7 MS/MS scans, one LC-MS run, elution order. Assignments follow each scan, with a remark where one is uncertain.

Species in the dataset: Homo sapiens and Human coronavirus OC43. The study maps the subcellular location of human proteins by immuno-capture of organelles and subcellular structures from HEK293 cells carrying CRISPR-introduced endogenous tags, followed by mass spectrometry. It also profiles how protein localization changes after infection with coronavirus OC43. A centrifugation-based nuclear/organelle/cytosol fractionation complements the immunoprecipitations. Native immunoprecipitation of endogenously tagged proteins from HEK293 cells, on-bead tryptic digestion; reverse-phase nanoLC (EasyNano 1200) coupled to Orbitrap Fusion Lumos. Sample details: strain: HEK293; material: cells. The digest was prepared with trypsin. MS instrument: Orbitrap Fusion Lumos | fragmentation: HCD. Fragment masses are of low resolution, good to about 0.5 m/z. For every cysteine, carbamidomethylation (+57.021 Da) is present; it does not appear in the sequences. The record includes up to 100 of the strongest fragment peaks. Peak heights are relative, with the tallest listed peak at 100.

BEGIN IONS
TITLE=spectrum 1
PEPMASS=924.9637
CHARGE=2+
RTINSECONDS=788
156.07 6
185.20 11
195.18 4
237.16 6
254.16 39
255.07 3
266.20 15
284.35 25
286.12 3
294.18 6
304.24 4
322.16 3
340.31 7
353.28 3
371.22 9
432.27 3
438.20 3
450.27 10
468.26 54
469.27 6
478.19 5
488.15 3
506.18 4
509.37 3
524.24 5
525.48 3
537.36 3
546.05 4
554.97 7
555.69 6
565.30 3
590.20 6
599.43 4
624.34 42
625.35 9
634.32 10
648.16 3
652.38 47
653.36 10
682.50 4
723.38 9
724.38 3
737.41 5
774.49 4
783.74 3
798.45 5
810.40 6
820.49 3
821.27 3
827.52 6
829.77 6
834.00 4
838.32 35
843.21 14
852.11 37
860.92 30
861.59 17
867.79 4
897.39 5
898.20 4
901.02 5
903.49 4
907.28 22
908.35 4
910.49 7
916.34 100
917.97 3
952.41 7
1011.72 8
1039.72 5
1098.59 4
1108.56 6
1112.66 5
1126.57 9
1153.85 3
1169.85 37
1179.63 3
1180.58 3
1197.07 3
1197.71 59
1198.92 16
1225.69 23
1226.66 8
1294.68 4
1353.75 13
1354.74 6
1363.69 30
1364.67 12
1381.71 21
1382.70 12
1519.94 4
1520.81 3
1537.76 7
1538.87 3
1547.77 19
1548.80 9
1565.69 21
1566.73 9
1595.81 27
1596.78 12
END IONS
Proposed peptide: PRPSADLTNSSAPSPSHK (confidence 0.99)
Modifications: none
Chemical formula: C77H125N25O28
Protein match: Serine/threonine-protein kinase MARK2 (MARK2, Q7KZI7)
Neutral mass: 1847.913 Da
Peak identities: b2-NH3 at 237.16 | b2 at 254.16 | y2-H2O at 266.20 | y2 at 284.35 | y3-H2O at 353.28 | y3 at 371.22 | b4 at 438.20 | y4-H2O at 450.27 | y4 at 468.26 | y4 isotope at 469.27 | b5 at 509.37 | y5-H2O at 537.36 | b6 at 624.34 | b6 isotope at 625.35 | y6-H2O at 634.32 | y6 at 652.38 | y6 isotope at 653.36 | y7 at 723.38 | y7 isotope at 724.38 | b7 at 737.41 | y16(2+) at 798.45 | y8 at 810.40 | b8-H2O at 820.49 | b8 at 838.32 | b17(2+) at 852.11 | y9 at 897.39 | y9 isotope at 898.20 | p-H2O(2+) at 916.34 | b9 at 952.41 | a11 at 1098.59 | b11-H2O at 1108.56 | y11 at 1112.66 | b11 at 1126.57 | b12-H2O at 1179.63 | b12-NH3 at 1180.58 | b12 at 1197.71 | y12 at 1225.69 | y12 isotope at 1226.66 | b13 at 1294.68 | a14 at 1353.75 | b14-H2O at 1363.69 | b14 at 1381.71 | b14 isotope at 1382.70 | a16 at 1537.76 | b16-H2O at 1547.77 | b16 at 1565.69 | b16 isotope at 1566.73 | y16 at 1595.81 | y16 isotope at 1596.78

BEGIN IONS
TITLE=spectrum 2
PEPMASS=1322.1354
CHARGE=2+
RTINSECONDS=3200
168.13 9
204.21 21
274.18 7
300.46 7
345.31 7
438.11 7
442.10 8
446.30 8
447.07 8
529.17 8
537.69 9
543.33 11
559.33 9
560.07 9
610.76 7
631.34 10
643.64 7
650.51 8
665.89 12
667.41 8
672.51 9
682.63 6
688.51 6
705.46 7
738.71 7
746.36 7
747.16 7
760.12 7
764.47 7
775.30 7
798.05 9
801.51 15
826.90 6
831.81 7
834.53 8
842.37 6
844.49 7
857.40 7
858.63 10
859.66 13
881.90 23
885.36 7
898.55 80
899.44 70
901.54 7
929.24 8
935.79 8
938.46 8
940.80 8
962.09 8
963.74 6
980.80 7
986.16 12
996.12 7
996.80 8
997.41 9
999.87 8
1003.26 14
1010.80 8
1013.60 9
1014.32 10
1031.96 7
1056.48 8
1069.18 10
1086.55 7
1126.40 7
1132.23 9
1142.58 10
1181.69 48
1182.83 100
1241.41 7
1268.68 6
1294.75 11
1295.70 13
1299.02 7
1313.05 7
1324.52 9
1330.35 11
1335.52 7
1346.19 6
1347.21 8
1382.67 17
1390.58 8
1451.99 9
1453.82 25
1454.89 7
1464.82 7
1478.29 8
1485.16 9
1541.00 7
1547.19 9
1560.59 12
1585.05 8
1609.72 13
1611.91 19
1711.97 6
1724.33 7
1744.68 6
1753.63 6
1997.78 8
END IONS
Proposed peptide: ESGSGPSTDTLSAASLPWPPGSSQ[+0.9840]LGR (confidence 0.85)
Modifications: deamidation on Q24
Chemical formula: C112H175N31O43
Protein match: Kinase suppressor of Ras 1 (KSR1, Q8IVT5)
Neutral mass: 2642.256 Da
Peak identities: b3 at 274.18 | y3 at 345.31 | y5-H2O at 543.33 | y6-NH3 at 631.34 | y7-NH3 at 688.51 | y7 at 705.46 | b10-H2O at 901.54 | b11-H2O at 1014.32 | y11 at 1182.83 | y12 at 1295.70 | y13 at 1382.67 | y14 at 1453.82 | y14 isotope at 1454.89 | y16 at 1611.91 | b18 at 1744.68

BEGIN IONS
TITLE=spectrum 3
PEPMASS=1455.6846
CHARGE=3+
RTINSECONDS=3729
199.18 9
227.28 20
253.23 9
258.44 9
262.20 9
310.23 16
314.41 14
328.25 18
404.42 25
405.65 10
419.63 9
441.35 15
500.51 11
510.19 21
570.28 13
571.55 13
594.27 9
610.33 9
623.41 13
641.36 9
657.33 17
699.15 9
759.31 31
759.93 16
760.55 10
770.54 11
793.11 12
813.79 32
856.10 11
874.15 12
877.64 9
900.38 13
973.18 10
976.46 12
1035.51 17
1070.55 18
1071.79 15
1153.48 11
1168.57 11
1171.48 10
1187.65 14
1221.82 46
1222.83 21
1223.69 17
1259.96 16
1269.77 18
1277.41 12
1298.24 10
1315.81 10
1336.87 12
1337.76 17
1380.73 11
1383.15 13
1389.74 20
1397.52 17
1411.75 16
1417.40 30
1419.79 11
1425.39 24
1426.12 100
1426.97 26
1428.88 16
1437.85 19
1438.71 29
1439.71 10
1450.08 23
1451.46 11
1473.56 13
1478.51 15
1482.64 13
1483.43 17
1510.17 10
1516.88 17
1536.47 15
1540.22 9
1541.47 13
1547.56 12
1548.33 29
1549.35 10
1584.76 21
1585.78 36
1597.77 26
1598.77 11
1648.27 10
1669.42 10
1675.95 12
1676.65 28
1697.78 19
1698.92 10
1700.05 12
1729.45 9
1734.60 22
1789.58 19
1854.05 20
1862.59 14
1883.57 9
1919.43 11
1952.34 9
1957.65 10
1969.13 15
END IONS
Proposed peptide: ISPETLEQDGTVMLPDCHTEGQN[+0.9840]ILFTDGEYINQIAASR as its M+1 isotope (confidence 0.45) or ISPETLEQDGTVMLPDCHTEGQNILFTDGEYINQIAASR as its M+2 isotope (confidence 0.30) or ISPETLEQDGTVMLPDCHTEGQ[+0.9840]NILFTDGEYINQIAASR as its M+1 isotope (confidence 0.15)
Protein match: E3 ubiquitin-protein ligase MYCBP2 (MYCBP2, O75592)
Neutral mass: 4364.032 Da (M+1 peak)
Peak identities (first sequence): y2 at 262.20 | y4 at 404.42 | b6-H2O at 623.41 | b6 at 641.36 | y7 at 759.31 | b7 at 770.54 | y14(2+) at 793.11 | y9 at 1035.51 | b10 at 1070.55 | b11-H2O at 1153.48 | b11 or y21(2+) at 1171.48 | y11 at 1221.82 | y11 isotope at 1222.83 | y12 at 1336.87 | y13-H2O at 1419.79 | y25(2+) at 1426.12 | y13 at 1437.85 | y26(2+) at 1482.64 | y14 at 1584.76 | y29(2+) at 1648.27 | y30(2+) at 1676.65 | y15 at 1697.78 | y15 isotope at 1698.92 | y33(2+) at 1862.59

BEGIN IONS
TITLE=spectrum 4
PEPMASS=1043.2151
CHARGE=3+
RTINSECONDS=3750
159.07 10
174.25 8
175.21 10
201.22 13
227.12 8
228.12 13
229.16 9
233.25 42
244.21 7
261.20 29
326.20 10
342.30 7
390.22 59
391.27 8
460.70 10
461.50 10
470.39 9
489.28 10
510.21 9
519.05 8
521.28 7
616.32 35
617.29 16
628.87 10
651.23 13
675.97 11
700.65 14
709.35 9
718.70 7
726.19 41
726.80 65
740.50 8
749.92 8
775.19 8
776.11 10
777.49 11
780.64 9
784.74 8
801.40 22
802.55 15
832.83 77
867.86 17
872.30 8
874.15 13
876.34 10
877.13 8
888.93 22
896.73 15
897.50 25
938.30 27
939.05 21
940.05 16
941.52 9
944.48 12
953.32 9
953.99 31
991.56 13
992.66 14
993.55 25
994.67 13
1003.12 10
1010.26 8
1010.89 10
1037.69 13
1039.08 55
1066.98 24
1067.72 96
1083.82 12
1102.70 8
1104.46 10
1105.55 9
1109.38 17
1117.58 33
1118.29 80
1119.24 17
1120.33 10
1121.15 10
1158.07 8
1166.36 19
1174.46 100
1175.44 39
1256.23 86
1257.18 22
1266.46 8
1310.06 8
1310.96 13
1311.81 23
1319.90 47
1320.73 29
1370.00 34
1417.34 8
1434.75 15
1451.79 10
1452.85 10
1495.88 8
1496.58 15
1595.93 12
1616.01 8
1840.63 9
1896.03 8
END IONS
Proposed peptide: unassigned
Neutral mass: 3126.623 Da

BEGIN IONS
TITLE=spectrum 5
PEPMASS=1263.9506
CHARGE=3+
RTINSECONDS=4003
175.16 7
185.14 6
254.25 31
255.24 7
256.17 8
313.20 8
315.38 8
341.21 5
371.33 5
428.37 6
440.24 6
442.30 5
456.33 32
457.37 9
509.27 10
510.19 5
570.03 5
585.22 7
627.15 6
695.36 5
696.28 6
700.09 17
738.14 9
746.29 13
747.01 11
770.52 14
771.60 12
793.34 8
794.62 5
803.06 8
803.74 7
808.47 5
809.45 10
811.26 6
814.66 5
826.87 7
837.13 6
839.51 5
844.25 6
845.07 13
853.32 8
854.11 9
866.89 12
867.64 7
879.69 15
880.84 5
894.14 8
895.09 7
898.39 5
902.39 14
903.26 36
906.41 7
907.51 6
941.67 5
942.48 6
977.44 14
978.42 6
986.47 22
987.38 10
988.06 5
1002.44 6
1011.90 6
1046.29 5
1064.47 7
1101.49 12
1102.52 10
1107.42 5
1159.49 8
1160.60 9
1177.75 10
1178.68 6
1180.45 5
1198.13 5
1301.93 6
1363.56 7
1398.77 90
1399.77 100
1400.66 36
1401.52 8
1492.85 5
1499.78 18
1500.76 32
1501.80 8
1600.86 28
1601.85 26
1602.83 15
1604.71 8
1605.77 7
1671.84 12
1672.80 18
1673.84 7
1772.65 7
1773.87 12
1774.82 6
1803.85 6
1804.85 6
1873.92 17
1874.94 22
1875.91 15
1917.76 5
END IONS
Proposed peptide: RPSS[+79.9663]VGELASLGQELQAITTATTPSLDSEGQEPALR (confidence 0.65) or RPS[+79.9663]SVGELASLGQELQAITTATTPSLDSEGQEPALR (confidence 0.25)
Protein match: WD repeat-containing protein 62 (WDR62, O43379)
Neutral mass: 3788.830 Da
Peak identities (first sequence): y1 at 175.16 | b2 at 254.25 | a3 at 313.20 | b3 at 341.21 | b9-H3PO4(2+) at 440.24 | y4 at 456.33 | y4 isotope at 457.37 | b5-H3PO4 at 509.27 | y13(2+) at 700.09 | b14(2+) at 746.29 | y7 at 770.52 | b7 at 793.34 | b15(2+) at 803.06 | b8-H3PO4 at 808.47 | b16(2+) at 866.89 | b17(2+) at 902.39 | b8 at 906.41 | b9 at 977.44 | b9 isotope at 978.42 | y9 at 986.47 | y9 isotope at 987.38 | b10 at 1064.47 | y10 at 1101.49 | y10 isotope at 1102.52 | b11-H2O at 1159.49 | b11-NH3 at 1160.60 | b11 at 1177.75 | b11 isotope at 1178.68 | y13 at 1398.77 | y14 at 1499.78 | y15 at 1600.86 | y15 isotope at 1601.85 | b15 at 1604.71 | b15 isotope at 1605.77 | y16 at 1671.84 | b17 at 1803.85 | b17 isotope at 1804.85 | y18 at 1873.92 | y18 isotope at 1874.94

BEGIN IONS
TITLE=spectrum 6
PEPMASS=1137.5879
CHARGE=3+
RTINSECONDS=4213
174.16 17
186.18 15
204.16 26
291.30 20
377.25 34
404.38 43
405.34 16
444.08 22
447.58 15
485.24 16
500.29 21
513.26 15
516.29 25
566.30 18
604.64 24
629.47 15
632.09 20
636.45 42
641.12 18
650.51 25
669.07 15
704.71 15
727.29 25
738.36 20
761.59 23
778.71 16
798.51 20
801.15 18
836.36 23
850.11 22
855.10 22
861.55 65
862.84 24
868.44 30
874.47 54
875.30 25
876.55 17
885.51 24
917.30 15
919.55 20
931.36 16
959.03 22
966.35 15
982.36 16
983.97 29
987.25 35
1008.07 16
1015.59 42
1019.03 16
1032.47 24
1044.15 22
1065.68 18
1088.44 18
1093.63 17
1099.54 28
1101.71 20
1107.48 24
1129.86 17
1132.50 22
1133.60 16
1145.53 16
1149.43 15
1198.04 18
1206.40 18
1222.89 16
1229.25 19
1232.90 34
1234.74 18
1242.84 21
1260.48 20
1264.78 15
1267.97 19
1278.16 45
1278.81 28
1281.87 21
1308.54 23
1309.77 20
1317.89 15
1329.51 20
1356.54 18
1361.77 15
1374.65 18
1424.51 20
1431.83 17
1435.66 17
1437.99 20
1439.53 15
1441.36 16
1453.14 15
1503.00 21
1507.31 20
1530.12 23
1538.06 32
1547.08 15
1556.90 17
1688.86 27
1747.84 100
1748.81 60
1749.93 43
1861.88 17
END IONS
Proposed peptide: GLENVSATLFPSGYLIPLTQCSSLGAESILSGK as its M+1 isotope (confidence 0.90)
Modifications: only the fixed ones
Chemical formula: C151H245N37O50S
Protein match: Transcription factor E2F8 (E2F8, A0AVK6)
Neutral mass: 3409.742 Da (M+1 peak)
Peak identities: y2-H2O at 186.18 | y2 at 204.16 | y3 at 291.30 | y4 at 404.38 | y4 isotope at 405.34 | y5-NH3 at 500.29 | b5 at 513.26 | y9 at 861.55 | b9-NH3 at 868.44 | y17(2+) at 874.47 | b9 at 885.51 | y18(2+) at 931.36 | y19(2+) or b19(2+) at 987.25 | b10-NH3 at 1015.59 | b10 at 1032.47 | y13 at 1308.54 | y15 at 1538.06 | y17 at 1747.84 | y17 isotope at 1748.81

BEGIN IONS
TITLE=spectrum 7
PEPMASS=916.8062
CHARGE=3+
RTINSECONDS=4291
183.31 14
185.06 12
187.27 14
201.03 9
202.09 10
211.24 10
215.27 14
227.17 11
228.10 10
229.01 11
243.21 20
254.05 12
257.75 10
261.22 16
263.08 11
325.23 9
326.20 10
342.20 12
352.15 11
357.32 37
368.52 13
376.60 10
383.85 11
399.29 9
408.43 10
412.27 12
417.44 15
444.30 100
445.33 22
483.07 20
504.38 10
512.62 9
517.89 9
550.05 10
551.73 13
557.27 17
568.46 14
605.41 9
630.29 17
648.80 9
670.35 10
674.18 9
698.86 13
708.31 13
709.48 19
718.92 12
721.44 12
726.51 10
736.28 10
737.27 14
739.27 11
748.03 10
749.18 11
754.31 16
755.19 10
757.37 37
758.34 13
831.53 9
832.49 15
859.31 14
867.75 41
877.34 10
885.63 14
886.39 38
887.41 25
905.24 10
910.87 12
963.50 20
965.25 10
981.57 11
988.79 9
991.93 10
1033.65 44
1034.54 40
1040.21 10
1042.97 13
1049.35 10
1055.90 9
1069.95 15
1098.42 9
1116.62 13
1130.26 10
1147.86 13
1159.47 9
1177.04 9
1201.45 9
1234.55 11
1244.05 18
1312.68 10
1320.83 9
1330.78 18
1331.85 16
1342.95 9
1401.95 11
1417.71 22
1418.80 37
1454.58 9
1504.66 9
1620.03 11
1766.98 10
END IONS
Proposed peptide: LEAAGGPSALNFDSPSSLFESLISPIK as its M+1 isotope (confidence 0.80)
Neutral mass: 2747.397 Da (M+1 peak)
Peak identities: a2 at 215.27 | b2 at 243.21 | y3 at 357.32 | y4 at 444.30 | y4 isotope at 445.33 | y5 at 557.27 | y6 at 670.35 | y13(2+) at 709.48 | b9 at 754.31 | b9 isotope at 755.19 | y7 at 757.37 | y7 isotope at 758.34 | b10 at 867.75 | y8 at 886.39 | y8 isotope at 887.41 | p-H2O(3+) at 910.87 | b11-H2O at 963.50 | b11 at 981.57 | y9 at 1033.65 | y12 at 1320.83 | b14 at 1330.78 | b14 isotope at 1331.85 | y13 at 1417.71 | y15 at 1620.03 | y16 at 1766.98